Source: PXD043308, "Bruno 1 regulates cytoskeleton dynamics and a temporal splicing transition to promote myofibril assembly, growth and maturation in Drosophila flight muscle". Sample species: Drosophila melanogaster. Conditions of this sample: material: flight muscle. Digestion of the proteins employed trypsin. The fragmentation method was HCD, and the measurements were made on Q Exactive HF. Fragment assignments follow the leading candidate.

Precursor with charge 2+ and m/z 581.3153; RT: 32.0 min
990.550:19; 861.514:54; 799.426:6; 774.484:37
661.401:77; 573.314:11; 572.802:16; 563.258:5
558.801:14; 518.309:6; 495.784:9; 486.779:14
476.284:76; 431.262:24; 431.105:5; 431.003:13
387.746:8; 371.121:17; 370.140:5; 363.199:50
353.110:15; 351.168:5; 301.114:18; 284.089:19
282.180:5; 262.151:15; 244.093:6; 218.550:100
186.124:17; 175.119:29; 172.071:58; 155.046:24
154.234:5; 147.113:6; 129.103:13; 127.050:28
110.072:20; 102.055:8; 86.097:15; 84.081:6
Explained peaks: 175.119 [y1 +R], 262.151 [y2 +S], 363.199 [y3 +T], 476.284 [y4 +I], 661.401 [y5 +K(cam)], 774.484 [y6 +L], 387.746 [y6^2], 861.514 [y7 +S], 431.262 [y7^2], 990.550 [y8 +E], 495.784 [y8^2], 172.071 [b2 +GN], 301.114 [b3 +E], 799.426 [b7], 486.779 [y8-H2O^2], 155.046 [b2-NH3], 284.089 [b3-NH3], 370.140 [b4-H2O], 371.121 [b4-NH3], 572.802 [parent-NH3^2], 244.093 [int NE], 86.097 [imm L/I], 102.055 [imm E]
Candidates:
#1 GNESLK(cam)ITSR [high, 90%]
PTMs: carbamidomethylation on K6
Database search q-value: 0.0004
Neutral mass: 1160.616 Da
Order not fixed by the main ion series: G1-N2